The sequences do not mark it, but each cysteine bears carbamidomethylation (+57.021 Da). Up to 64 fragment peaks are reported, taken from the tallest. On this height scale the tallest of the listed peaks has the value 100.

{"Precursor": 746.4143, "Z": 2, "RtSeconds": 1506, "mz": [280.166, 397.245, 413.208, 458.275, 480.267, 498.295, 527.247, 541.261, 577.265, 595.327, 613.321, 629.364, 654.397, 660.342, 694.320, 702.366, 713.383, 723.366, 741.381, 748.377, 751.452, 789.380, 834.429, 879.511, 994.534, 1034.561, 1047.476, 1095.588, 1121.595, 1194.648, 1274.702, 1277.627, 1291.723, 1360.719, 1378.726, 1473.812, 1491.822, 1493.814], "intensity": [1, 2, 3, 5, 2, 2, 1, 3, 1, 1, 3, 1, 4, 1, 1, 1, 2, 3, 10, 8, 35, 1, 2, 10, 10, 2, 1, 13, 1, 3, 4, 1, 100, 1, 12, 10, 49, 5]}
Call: LSPVTDQPPVSVPR
Assignment confidence: 99%
PTMs: none
Molecular formula: C66H110N18O21
Mass error: +3.2 ppm
Intensity explained: 88%
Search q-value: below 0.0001
Order taken from the database: P9-V10, V12-R14
Marked peaks: 280.166: b3-H2O; 397.245: b4; 413.208: int(PVTD); 458.275: y4; 498.295: b5; 541.261: int(PVTDQ); 613.321: b6; 654.397: y6; 713.383: a7; 723.366: b7-H2O; 741.381: b7; 751.452: y7; 879.511: y8; 994.534: y9; 1034.561: b10; 1095.588: y10; 1121.595: b11; 1194.648: y11; 1274.702: y12-NH3; 1291.723: y12; 1360.719: y13-H2O; 1378.726: y13; 1491.822: prec

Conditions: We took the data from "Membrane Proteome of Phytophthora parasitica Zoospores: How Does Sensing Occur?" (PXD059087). The sample originates from Phytophthora nicotianae. Sample details: material: zoospore flagella membrane fraction; time: zoospore stage; medium: V8 liquid medium, then 2% water agar for 7 days, zoospores released in water; extract: membrane-enriched (Mem-PER), SDS-PAGE gel band in-gel tryptic digest. The protease used was trypsin. Spectra were acquired on timsTOF Pro.